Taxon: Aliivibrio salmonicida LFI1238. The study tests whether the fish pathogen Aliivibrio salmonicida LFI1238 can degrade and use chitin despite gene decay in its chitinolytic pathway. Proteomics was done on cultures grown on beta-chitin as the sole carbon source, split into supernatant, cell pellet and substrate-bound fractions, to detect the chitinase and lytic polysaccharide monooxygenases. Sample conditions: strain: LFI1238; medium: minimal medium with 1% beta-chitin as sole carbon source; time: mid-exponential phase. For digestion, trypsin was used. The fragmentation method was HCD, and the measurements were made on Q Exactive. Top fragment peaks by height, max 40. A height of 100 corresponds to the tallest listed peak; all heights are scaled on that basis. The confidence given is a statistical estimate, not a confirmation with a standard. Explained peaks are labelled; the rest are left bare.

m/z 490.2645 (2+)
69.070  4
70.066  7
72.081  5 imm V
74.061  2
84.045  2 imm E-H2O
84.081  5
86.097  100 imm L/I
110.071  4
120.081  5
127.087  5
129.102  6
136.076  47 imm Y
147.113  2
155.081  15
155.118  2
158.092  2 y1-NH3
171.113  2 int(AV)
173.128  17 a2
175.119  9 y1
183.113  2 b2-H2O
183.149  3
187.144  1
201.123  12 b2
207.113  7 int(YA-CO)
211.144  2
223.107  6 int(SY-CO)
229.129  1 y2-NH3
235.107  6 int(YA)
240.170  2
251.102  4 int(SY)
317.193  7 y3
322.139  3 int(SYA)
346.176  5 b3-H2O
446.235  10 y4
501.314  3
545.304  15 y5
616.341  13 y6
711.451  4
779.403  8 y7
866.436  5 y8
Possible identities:
1. ISYAVEAAR (99%)
Mods: none; Formula: C43H70N12O14; Error: +1.0 ppm; Explained intensity: 80%; Cleavages seen: 7 of 8; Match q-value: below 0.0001; Protein's organism: Aliivibrio salmonicida; Neutral mass: 978.514 Da